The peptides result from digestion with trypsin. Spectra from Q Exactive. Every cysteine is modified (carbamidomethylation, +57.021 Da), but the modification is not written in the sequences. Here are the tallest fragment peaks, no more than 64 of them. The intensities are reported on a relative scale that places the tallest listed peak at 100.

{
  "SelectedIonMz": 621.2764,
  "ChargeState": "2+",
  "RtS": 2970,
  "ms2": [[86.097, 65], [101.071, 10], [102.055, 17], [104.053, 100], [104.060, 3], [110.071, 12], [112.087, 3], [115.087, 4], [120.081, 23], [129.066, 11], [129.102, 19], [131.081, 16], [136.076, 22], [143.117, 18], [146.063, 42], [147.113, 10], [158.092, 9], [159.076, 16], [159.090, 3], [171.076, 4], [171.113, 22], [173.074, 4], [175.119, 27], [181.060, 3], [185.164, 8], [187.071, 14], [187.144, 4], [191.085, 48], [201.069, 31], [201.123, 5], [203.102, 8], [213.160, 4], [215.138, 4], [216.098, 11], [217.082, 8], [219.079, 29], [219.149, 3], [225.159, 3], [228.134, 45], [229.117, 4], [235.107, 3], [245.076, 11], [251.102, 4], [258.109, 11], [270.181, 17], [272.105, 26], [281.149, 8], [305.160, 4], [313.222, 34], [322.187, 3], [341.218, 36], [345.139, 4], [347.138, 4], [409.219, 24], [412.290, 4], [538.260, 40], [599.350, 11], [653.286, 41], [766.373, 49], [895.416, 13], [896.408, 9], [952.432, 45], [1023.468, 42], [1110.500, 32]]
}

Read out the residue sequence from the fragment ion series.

The precursor ion at m/z 621.2764 carries charge 2+, so its neutral mass is 1240.538 Da.

y series, read from the C-terminus, starting from water plus a proton (19.018):
y1 175.119: +156.101 = R
y2 322.187: +147.068 = F
y3 409.219: +87.032 = S
y4 538.260: +129.041 = E
y5 653.286: +115.026 = D
y6 766.373: +113.087 = L/I
y7 895.416: +129.043 = E
y8 952.432: +57.016 = G
y9 1023.468: +71.036 = A
y10 1110.500: +87.032 = S
Gap from the last y ion to MH+: 131.05 = M

b series (read from the N-terminus; start 1.007, a proton):
b2 219.079: +218.072 = a mass that would fit A + M(+15.99), or M + S
b 347.138: +128.059 = a mass that would fit Q, or A + G

The peptide matched here is MSAGELDESFR; its mass is calculated as 1240.539 Da. The masses do not tell L from I, so that choice is not read from the ladders.

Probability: 99%
Explained peaks: immonium L/I = 86.097 | int. AG-CO = 101.071 | immonium E = 102.055 | immonium M = 104.053 | immonium R-NH3 = 112.087 | immonium F = 120.081 | int. AG = 129.066 | int. SA-CO = 131.081 | y1-NH3 = 158.092 | int. SA = 159.076 | y1 = 175.119 | int. GE = 187.071 | a2 = 191.085 | b2-H2O = 201.069 | int. LD-CO = 201.123 | int. SAG = 216.098 | int. ES = 217.082 | b2 = 219.079 | int. LD = 229.117 | int. SF = 235.107 | int. DE = 245.076 | int. AGE = 258.109 | b3-H2O = 272.105 | y2-NH3 = 305.160 | y2 = 322.187 | int. SAGE = 345.139 | b4 = 347.138 | y3 = 409.219 | y4 = 538.260 | y5 = 653.286 | y6 = 766.373 | y7 = 895.416 | y8 = 952.432 | y9 = 1023.468 | y10 = 1110.500